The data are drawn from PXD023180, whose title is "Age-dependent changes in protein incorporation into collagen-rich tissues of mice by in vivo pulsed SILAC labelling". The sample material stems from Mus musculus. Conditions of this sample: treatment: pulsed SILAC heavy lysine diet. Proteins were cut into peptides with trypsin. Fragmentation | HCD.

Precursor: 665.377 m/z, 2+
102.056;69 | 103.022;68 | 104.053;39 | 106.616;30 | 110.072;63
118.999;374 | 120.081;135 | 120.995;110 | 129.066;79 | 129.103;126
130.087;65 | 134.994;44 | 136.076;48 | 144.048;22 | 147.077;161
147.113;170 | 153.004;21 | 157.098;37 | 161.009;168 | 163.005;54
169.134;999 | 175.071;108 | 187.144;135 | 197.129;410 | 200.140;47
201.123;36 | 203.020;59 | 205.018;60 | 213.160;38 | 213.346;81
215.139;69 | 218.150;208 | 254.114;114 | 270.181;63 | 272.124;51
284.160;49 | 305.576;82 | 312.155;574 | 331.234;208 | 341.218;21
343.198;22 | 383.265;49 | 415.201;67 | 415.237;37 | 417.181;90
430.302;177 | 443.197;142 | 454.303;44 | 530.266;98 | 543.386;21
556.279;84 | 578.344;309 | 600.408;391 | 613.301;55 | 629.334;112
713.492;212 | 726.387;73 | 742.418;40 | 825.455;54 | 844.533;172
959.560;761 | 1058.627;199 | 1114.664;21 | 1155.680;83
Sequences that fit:
1) SSPVDMLGIVLAK 99%
Chemical formula: C59H104N14O18S
Calculated mass: 1328.7374 Da
Bonds covered: 11 of 12
From protein: Nebulin (Neb, A0A571BF58)
Position in protein: 3568-3580
Species: Mus musculus
Residues whose order the peaks leave open: none
Peak identities:
- 104.053: immonium M
- 129.103: y1-18
- 130.087: y1-17
- 147.077: a2
- 147.113: y1
- 169.134: PV-28 internal
- 175.071: b2
- 197.129: PV internal
- 200.140: y2-18
- 201.123: y2-17
- 213.160: IV internal
- 218.150: y2
- 254.114: b3-18
- 270.181: GIV internal
- 272.124: b3
- 284.160: SPV internal
- 312.155: PVD internal
- 331.234: y3
- 383.265: LGIV internal
- 415.237: MLGI internal
- 417.181: DMLG internal
- 430.302: y4
- 443.197: PVDM internal
- 543.386: y5
- 556.279: PVDML internal
- 578.344: y11^2+
- 600.408: y6
- 613.301: PVDMLG internal
- 713.492: y7
- 844.533: y8
- 959.560: y9
- 1058.627: y10
- 1155.680: y11